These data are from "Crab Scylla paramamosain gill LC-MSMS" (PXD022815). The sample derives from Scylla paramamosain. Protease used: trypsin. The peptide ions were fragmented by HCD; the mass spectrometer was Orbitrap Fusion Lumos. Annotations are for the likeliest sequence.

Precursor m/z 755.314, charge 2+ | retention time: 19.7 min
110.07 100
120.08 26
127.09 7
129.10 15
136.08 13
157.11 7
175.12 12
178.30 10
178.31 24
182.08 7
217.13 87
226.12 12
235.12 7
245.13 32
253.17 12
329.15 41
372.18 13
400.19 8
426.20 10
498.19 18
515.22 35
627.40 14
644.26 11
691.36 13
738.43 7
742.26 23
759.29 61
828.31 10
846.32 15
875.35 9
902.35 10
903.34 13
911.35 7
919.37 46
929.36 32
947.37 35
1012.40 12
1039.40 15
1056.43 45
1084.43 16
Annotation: y1 +Y = 182.08, y2 +F = 329.15, y3 +P = 426.20, b3 +RNE = 400.19, b4 +D = 515.22, b5 +E = 644.26, b6 +D = 759.29, b7 +S = 846.32, b8 +T = 947.37, b9 +H = 1084.43, b4-NH3 = 498.19, b6-NH3 = 742.26, b7-H2O = 828.31, b8-H2O = 929.36, a8 = 919.37, a9 = 1056.43, int(PF-CO) = 217.13, int(HP) = 235.12, int(PF) = 245.13, immonium H = 110.07, immonium F = 120.08, immonium Y = 136.08
Candidates, best first:
* RNEDEDSTHPFY [confident]
Elemental formula: C64H88N18O25 | Explained intensity: 76% | Source protein: Large ribosomal subunit protein eL31 (O3P69_004599, A0AAW0UCP5) | Residues: 89-100 | Protein's organism: Scylla paramamosain | Neutral mass: 1508.613 Da | Stretches of unproven order: R1-E3